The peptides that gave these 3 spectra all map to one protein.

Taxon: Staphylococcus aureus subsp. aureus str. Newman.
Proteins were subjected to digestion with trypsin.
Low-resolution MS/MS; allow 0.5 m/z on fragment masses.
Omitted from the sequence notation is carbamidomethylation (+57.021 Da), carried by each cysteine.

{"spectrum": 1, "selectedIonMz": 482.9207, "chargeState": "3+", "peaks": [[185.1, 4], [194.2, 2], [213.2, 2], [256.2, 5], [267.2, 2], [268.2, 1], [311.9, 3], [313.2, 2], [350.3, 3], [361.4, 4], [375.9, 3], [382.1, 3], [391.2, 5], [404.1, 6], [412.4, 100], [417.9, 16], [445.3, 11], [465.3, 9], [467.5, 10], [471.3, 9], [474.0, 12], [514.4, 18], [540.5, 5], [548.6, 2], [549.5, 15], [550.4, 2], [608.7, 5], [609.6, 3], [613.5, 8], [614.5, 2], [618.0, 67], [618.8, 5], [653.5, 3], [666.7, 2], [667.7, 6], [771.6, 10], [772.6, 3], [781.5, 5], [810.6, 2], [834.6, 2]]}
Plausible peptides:
1. IVHEAFHVANSGR[Label:13C(6)15N(4)] [very strong, 99%]
Labelled peaks: 213.2 b2, 350.3 b3, 375.9 y7 2+, 412.4 y11 3+, 417.9 b7 2+, 445.3 y12 3+, 467.5 b8 2+, 514.4 y5, 549.5 y10 2+, 613.5 y6, 614.5 y6 iso1, 618.0 y11 2+, 667.7 y12 2+, 834.6 b7

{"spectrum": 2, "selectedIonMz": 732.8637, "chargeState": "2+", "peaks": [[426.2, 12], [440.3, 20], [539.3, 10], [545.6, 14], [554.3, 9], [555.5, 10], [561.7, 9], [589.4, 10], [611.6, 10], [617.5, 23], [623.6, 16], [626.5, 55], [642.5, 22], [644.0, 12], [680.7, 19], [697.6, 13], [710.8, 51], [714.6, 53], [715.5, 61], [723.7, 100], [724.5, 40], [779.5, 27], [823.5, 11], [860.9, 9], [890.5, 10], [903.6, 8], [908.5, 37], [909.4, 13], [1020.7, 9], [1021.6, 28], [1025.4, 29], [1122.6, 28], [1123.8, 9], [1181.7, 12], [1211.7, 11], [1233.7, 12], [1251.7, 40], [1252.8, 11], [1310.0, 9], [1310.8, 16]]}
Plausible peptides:
1. NVETIEHSDWVK[Label:13C(6)15N(2)] [very strong, 99%]
Labelled peaks: 426.2 b4-H2O, 440.3 y3, 539.3 b5-H2O, 555.5 y4, 626.5 y10 2+, 642.5 y5, 723.7 precursor-H2O 2+, 779.5 y6, 823.5 b7, 890.5 y7-H2O, 908.5 y7, 909.4 y7 iso1, 1021.6 y8, 1025.4 b9, 1122.6 y9, 1123.8 y9 iso1, 1211.7 b10, 1233.7 y10-H2O, 1251.7 y10, 1252.8 y10 iso1, 1310.8 b11

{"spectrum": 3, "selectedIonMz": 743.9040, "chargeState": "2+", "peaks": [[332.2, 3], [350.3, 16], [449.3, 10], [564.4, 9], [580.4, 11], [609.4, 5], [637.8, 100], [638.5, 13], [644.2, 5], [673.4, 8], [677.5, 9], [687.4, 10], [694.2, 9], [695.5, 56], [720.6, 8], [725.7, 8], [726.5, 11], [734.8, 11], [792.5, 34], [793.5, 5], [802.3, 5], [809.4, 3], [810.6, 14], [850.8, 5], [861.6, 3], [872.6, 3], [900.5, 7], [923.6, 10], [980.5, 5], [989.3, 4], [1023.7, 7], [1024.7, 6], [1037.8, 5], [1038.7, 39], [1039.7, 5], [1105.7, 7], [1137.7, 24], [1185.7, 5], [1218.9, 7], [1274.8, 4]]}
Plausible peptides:
1. IVHVDIDPSEINK[Label:13C(6)15N(2)] [very strong, 99%]
Labelled peaks: 332.2 b3-H2O, 350.3 b3, 449.3 b4, 564.4 b5, 580.4 y5-H2O, 637.8 y11 2+, 677.5 b6, 687.4 y12 2+, 695.5 y6, 734.8 precursor-H2O 2+, 792.5 b7, 810.6 y7, 861.6 a8, 872.6 b8-NH3, 923.6 y8, 1038.7 y9, 1039.7 y9 iso1, 1105.7 b10, 1137.7 y10, 1218.9 b11, 1274.8 y11

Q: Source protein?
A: Acetolactate synthase (ilvB, A0A0H3K9N7).

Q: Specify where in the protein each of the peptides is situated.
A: IVHEAFHVANSGR (171-183), IVHVDIDPSEINK (328-340), NVETIEHSDWVK (363-374).

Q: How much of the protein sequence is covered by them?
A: Residue count: 38 covered of 589 total (6%).